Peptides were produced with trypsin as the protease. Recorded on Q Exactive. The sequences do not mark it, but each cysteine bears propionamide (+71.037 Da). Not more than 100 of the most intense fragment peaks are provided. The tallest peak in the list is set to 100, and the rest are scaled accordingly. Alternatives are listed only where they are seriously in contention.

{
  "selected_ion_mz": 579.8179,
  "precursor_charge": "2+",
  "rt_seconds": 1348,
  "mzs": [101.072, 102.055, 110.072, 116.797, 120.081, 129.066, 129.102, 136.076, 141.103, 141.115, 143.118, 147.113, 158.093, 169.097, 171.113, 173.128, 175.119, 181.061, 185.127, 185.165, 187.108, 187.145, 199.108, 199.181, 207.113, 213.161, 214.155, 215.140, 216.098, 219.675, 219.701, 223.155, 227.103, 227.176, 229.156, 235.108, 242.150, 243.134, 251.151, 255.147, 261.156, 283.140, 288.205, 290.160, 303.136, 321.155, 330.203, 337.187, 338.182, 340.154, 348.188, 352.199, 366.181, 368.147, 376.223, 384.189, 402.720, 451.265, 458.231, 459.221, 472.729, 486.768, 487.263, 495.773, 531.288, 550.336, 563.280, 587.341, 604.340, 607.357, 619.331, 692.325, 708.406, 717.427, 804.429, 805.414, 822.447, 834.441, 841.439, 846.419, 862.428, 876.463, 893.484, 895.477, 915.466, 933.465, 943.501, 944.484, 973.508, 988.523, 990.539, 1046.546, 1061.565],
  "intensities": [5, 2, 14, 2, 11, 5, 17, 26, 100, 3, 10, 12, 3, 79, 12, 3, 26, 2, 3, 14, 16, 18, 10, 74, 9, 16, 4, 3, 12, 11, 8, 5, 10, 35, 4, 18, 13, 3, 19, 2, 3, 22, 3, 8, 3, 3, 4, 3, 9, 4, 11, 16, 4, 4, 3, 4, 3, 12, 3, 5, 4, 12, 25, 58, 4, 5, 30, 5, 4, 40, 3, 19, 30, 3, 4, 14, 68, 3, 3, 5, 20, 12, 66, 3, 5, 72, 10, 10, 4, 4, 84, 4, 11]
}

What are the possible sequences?
PAPANTGVIYR
ID confidence: 99%

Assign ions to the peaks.
136.076 (imm. Y), 141.103 (a2), 158.093 (y1-NH3), 169.097 (b2), 175.119 (y1), 185.165 (internal-VI-CO), 213.161 (internal-VI), 216.098 (internal-NT), 283.140 (internal-PAN), 321.155 (y2-NH3), 337.187 (b4), 338.182 (y2), 376.223 (internal-VIY), 384.189 (internal-PANT), 402.720 (y7-H2O++), 451.265 (y3), 486.768 (y9-H2O++), 487.263 (y9-NH3++), 495.773 (y9++), 531.288 (y10++), 550.336 (y4), 607.357 (y5), 708.406 (y6), 804.429 (b9-NH3), 805.414 (y7-NH3), 822.447 (y7), 876.463 (y8-NH3), 893.484 (y8), 973.508 (y9-NH3), 990.539 (y9), 1061.565 (y10)

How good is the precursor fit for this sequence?
By calculation the m/z is 579.8169, which means an error of +1.7 ppm.